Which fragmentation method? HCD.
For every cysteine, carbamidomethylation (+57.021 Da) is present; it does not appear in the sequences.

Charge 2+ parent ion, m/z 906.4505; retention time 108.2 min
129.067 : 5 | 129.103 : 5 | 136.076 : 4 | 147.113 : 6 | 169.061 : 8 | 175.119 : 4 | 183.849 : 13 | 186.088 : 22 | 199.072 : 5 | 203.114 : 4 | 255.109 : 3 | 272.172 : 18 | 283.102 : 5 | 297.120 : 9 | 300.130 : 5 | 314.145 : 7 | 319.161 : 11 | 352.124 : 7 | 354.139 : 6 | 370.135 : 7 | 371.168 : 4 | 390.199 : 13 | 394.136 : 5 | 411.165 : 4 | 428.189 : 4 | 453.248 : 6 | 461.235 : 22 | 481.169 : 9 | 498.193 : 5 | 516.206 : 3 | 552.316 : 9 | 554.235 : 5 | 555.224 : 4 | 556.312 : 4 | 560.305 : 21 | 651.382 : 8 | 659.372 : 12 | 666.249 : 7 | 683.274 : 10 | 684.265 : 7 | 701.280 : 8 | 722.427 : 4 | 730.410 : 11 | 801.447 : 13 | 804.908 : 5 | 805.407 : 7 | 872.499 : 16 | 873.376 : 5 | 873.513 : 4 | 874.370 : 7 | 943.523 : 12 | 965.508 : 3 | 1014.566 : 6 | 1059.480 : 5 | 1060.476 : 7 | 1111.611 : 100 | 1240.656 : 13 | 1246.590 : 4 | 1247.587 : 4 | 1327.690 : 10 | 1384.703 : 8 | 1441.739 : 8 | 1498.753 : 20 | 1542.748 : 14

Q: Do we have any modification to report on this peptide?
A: None.

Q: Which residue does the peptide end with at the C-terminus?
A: Residue: lysine (K).

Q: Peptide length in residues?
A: 21 residues in total.

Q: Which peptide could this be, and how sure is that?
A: GQQGGGSEPAAAAAVVAAGDK, confident

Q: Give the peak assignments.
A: 129.067 is int AG, 129.103 is y1-18, 147.113 is y1, 169.061 is b2-17, 186.088 is b2, 297.120 is b3-17, 300.130 is int QGGG, 314.145 is b3, 319.161 is y3, 354.139 is b4-17, 371.168 is b4, 390.199 is y4, 411.165 is b5-17, 428.189 is b5, 453.248 is int PAAAAA, 461.235 is y5, 554.235 is b7-18, 556.312 is y13(2+), 560.305 is y6, 659.372 is y7, 683.274 is b8-18, 684.265 is b8-17, 701.280 is b8, 730.410 is y8, 801.447 is y9, 804.908 is y19-18(2+), 805.407 is y19-18(2+) 13C, 943.523 is y11, 1014.566 is y12, 1111.611 is y13, 1240.656 is y14, 1327.690 is y15, 1384.703 is y16, 1441.739 is y17, 1498.753 is y18

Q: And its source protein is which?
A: Poly(U)-binding-splicing factor PUF60 (PUF60, Q9UHX1), residues 12 to 32.

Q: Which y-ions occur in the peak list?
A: y1, y3, y4, y5, y6, y7, y8, y9, y11, y12, y13, y14, y15, y16, y17 and y18.

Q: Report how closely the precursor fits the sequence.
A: With a calculated m/z of 906.4478, the error comes to +3.0 ppm.

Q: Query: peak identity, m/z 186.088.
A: m/z 186.088 represents b2, namely the first 2 residues (GQ), charge 1+.